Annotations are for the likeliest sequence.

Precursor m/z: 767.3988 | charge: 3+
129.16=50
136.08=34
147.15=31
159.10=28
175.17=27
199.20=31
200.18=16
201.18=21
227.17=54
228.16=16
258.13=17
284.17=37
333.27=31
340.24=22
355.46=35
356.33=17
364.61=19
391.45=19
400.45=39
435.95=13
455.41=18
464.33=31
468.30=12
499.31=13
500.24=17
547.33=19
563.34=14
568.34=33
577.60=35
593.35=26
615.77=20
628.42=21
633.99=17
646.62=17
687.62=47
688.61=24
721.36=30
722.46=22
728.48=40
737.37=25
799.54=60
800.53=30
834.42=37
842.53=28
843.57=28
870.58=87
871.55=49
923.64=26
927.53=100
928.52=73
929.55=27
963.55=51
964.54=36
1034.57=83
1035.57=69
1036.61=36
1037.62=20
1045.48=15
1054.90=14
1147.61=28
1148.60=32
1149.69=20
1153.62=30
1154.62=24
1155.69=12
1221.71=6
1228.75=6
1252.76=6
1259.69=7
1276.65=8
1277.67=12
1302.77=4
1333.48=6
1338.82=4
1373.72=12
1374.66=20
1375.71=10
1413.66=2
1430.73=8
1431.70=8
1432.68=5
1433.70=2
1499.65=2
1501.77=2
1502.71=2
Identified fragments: y1 147.15; y2 333.27; y3 464.33; y4 593.35; y5 721.36; y6 834.42; y7 963.55; y8 1034.57; y9 1147.61; y10 1276.65; y11 1373.72; y11++ 687.62; y12 1430.73; y13 1501.77; b4 499.31; b7 728.48; b8 799.54; b8++ 400.45; b9 870.58; b9++ 435.95; b10 927.53; b12 1153.62; b12++ 577.60; b13++ 633.99; y1-H2O 129.16; y10-NH3 1259.69; b10-H2O++ 455.41; b12-H2O++ 568.34; a9 842.53; immonium W 159.10; b8 isotope 800.53; b9 isotope 871.55; b10 isotope 928.52; y7 isotope 964.54; y8 isotope 1035.57; b12 isotope 1154.62; y12 isotope 1431.70
Match: QRTLGTAAAGPELAELQEMWK
Estimated probability: 95%
Lower-ranked matches: n/a
Error: +5.0 ppm; Matched intensity: 60%; Bond coverage: 15 of 20; From protein: Spectrin beta chain (Sptbn2, Q68FG2); Residues: 1551-1571; Taxon: Mus musculus; Order not fixed by the main ion series: Q1-L4, G5-A7

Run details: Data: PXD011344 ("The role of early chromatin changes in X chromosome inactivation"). Sample species: Mus musculus. Conditions of this sample: strain: TX1072 female embryonic stem cell line or derived clone; material: embryonic stem cell nuclear extract; extract: anti-FLAG immunoprecipitation, on-bead digest. Digestion was done with trypsin. Mass spectrometer Orbitrap Fusion, fragmentation HCD. Fragments were measured at unit resolution, so match them within 0.5 m/z.